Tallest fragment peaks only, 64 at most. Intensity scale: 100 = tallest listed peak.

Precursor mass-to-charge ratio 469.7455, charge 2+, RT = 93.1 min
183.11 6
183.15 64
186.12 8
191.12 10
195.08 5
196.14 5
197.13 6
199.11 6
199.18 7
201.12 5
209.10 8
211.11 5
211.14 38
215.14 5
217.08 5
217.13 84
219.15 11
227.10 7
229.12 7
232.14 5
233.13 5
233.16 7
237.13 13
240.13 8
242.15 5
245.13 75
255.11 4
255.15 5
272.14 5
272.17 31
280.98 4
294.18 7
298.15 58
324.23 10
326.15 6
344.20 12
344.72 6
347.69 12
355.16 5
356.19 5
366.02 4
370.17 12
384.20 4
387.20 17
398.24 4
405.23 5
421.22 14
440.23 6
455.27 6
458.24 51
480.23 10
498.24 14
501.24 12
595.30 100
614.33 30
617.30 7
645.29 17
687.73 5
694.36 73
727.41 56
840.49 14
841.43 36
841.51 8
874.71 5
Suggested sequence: PFVHADRP - 99%
PTMs: none
Chemical formula: C43H63N13O11
Calculated mass: 937.4770 Da
Mass error: -0.6 ppm
Cleavages seen: 6 of 7
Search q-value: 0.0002
From protein: Aminomethyltransferase (gcvT, Q8KBJ9)
Precursor neutral mass: 937.476 Da
Peak labels:
ion	m/z
y5	595.30
a2	217.13
b2	245.13
y6	694.36
y5^2	298.15
y4	458.24
y7	841.43
y2	272.17
y3	387.20
y7^2	421.22
int(VH)	237.13
y6^2	347.69
b3	344.20
y3-NH3	370.17
int(HADR)	480.23
int(HA)	209.10
y4-H2O	440.23
y2-NH3	255.15
int(DR)	272.14
int(FVH)	384.20

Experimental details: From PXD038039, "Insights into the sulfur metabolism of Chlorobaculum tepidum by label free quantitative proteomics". Sample species: Chlorobaculum tepidum TLS. Label-free proteomics of the green sulfur bacterium Chlorobaculum tepidum at different metabolic states: sulfur production (10 h), start (20 h) and end (40 h) of sulfur consumption after incubation. Whole cell lysates and purified extracellular sulfur globules were analysed. The sample: material: whole cell lysate; time: 40 hours post incubation. Proteolytic enzyme: trypsin. Peptide fragmentation: HCD.